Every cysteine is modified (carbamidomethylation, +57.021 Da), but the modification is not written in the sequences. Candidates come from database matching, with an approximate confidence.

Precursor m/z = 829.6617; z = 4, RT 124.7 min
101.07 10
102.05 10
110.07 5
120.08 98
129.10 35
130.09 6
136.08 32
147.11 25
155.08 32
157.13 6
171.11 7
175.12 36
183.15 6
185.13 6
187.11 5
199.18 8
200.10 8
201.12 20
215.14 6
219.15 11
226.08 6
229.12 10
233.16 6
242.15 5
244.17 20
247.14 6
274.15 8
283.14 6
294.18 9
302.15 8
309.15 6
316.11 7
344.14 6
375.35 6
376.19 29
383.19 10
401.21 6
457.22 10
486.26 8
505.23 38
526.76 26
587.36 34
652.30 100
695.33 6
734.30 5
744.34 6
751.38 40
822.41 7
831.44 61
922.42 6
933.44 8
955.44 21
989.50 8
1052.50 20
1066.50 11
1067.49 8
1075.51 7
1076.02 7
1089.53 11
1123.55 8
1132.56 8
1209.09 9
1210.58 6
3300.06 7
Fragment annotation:
y5	652.30
F immonium	120.08
y6	751.38
y4	505.23
y1	175.12
int. PG	155.08
y3	376.19
y9^2	526.76
int. DL-28	201.12
y9	1052.50
b20-18^2	1066.50
int. FV-28	219.15
int. DL	229.12
Q immonium	101.07
a1	102.05
int. DLPG	383.19
b23^2	1209.09
b21-17^2	1123.55
int. LKED	486.26
b9-18	933.44
int. PGF	302.15
int. QA	200.10
b3	316.11
b20^2	1075.51
int. IA	185.13
int. FV	247.14
int. TI	215.14
int. IA-28	157.13
H immonium	110.07
ID: EGEIAIHNSDGQQATILKEDLPGFVFESNR picked at isotope +1
How sure: unlikely, 30%
Lower-ranked matches: EGEIAIHNSDGQ[Deamidated]QATILKEDLPGFVFESNR - unlikely, 25%; EGEIAIHNSDGQQ[Deamidated]ATILKEDLPGFVFESNR - unlikely, 25%; EGEIAIHN[Deamidated]SDGQQATILKEDLPGFVFESNR - unlikely, 5%
From protein: E3 ubiquitin-protein ligase HECTD1 (HECTD1, Q9ULT8); Organism: Homo sapiens

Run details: Sample from Homo sapiens. The proteins underwent trypsin digestion. These are HCD spectra.